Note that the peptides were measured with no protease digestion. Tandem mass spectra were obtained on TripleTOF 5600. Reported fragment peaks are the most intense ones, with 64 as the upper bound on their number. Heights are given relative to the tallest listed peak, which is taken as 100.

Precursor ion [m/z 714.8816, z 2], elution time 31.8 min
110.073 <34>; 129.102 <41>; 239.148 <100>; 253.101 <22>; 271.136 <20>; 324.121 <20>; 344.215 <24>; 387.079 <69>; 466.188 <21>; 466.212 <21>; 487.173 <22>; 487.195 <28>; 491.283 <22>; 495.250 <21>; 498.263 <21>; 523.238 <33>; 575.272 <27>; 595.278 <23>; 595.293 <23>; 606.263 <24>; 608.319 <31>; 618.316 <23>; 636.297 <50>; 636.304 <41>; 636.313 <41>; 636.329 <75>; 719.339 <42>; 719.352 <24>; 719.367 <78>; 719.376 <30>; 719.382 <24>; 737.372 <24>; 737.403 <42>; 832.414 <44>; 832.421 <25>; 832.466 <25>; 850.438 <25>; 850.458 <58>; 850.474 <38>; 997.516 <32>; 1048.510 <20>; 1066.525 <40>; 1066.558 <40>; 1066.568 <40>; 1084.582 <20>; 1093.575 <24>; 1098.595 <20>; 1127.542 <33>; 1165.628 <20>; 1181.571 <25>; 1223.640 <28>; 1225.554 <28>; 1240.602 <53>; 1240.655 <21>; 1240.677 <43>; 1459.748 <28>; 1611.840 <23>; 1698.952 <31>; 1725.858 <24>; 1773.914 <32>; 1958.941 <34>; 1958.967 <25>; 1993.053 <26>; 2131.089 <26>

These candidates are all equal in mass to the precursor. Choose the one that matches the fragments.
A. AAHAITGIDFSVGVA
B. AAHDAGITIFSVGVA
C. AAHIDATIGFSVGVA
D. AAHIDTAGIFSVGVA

AAHDAGITIFSVGVA, labeled B. b and y ions matched to peaks: 4 for A, 8 for B, 6 for C and 5 for D.

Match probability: 0.99
Peaks accounted for: 110.073 -> imm(H); 466.212 -> b5; 523.238 -> b6; 608.319 -> a7; 618.316 -> b7-H2O; 636.313 -> b7; 719.352 -> b8-H2O; 737.372 -> b8; 832.421 -> b9-H2O; 850.438 -> b9; 997.516 -> b10; 1066.525 -> b11-H2O; 1084.582 -> b11; 1165.628 -> b12-H2O; 1240.655 -> b13